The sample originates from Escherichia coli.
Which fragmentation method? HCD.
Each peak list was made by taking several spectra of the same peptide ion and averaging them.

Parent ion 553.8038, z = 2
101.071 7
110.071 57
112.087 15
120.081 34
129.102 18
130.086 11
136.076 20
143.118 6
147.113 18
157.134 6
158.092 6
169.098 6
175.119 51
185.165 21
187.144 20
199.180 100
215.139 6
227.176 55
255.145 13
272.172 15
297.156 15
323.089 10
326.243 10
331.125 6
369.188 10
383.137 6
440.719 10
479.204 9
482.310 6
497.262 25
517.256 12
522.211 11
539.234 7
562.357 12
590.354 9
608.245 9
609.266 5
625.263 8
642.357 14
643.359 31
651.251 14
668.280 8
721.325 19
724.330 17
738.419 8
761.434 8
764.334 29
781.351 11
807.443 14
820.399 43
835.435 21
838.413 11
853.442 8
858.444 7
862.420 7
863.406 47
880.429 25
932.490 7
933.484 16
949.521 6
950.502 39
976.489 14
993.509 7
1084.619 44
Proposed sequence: LIVIEMNPR with a sodium ion in place of a proton (+21.982 Da) (unlocalised)
Confidence: very high, 99%
Taxon: Escherichia coli
Ion assignments:
101.071 7 unknown
110.071 57 unknown
112.087 15 imm. R-NH3
120.081 34 unknown
129.102 18 unknown
130.086 11 unknown
136.076 20 unknown
143.118 6 unknown
147.113 18 unknown
157.134 6 unknown
158.092 6 y1-NH3+
169.098 6 unknown
175.119 51 y1+
185.165 21 unknown
187.144 20 unknown
199.180 100 a2+
215.139 6 unknown
227.176 55 b2+
255.145 13 y2-NH3+
272.172 15 y2+
297.156 15 unknown
323.089 10 unknown
326.243 10 b3+
331.125 6 unknown
369.188 10 y3-NH3+
383.137 6 unknown
440.719 10 y7++
479.204 9 unknown
482.310 6 unknown
497.262 25 y8++
517.256 12 y4+
522.211 11 unknown
539.234 7 unknown
562.357 12 a5+
590.354 9 b5+
608.245 9 unknown
609.266 5 unknown
625.263 8 unknown
642.357 14 unknown
643.359 31 unknown
651.251 14 y5-NH3+
668.280 8 y5+
721.325 19 unknown
724.330 17 unknown
738.419 8 unknown
761.434 8 unknown
764.334 29 y6-NH3+
781.351 11 unknown
807.443 14 a7+
820.399 43 unknown
835.435 21 b7+
838.413 11 unknown
853.442 8 unknown
858.444 7 unknown
862.420 7 y7-H2O+
863.406 47 y7-NH3+
880.429 25 y7+
932.490 7 b8+
933.484 16 unknown
949.521 6 unknown
950.502 39 unknown
976.489 14 y8-NH3+
993.509 7 y8+
1084.619 44 unknown